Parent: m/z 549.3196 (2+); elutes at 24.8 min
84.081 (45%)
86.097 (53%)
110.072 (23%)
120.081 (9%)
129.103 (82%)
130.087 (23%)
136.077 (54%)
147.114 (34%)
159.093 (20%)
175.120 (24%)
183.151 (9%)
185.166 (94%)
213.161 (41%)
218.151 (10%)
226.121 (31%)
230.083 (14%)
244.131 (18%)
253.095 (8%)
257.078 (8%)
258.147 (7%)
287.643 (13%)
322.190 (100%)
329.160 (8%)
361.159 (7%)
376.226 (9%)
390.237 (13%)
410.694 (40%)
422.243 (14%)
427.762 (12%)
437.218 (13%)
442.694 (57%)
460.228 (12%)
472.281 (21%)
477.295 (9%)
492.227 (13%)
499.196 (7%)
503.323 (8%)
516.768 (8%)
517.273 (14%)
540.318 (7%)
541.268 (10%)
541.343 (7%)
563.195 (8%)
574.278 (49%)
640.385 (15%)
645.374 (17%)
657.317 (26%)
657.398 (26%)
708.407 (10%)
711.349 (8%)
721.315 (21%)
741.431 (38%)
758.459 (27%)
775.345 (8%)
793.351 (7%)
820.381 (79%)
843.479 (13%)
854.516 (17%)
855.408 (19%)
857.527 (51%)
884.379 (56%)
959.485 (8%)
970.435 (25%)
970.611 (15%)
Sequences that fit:
* GSVLTHITAAK | firm
Mods: none
Molecular formula: C48H84N14O15
Share of listed intensity explained: 29%
Backbone bonds with an ion: 8 of 10
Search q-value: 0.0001
Neutral mass: 1096.625 Da
Residues the ladder does not order: G1-S2, T8-A9
Annotated peaks: y1 at 147.11; y2 at 218.15; y4 at 390.24; y5 at 503.32; y6 at 640.39; y7 at 741.43; y8 at 854.52; y8++ at 427.76; y9++ at 477.30; b3 at 244.13; b7 at 708.41; y1-H2O at 129.10; y1-NH3 at 130.09; b3-H2O at 226.12; p-H2O++ at 540.32; imm. K-NH3 at 84.08; imm. L/I at 86.10; imm. H at 110.07
Further peaks fit a co-eluting peptide: LVYM[Oxidation]HDFR (2+), giving y1 at 175.12; b2 at 213.16; y2 at 322.19; b3 at 376.23; y3 at 437.22; y4 at 574.28; y5 at 721.32; b6 at 775.35; y6 at 884.38

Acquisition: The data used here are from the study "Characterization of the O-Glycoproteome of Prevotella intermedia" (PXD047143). Material from Prevotella intermedia ATCC 25611 = DSM 20706 was analysed. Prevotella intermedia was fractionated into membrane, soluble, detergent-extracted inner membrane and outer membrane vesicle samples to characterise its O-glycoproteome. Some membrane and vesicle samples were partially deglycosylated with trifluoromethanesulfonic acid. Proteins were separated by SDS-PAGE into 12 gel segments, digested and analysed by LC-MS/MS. Sample details: strain: ATCC 25611. Peptides were produced with trypsin as the protease. Acquired on Orbitrap Fusion Lumos.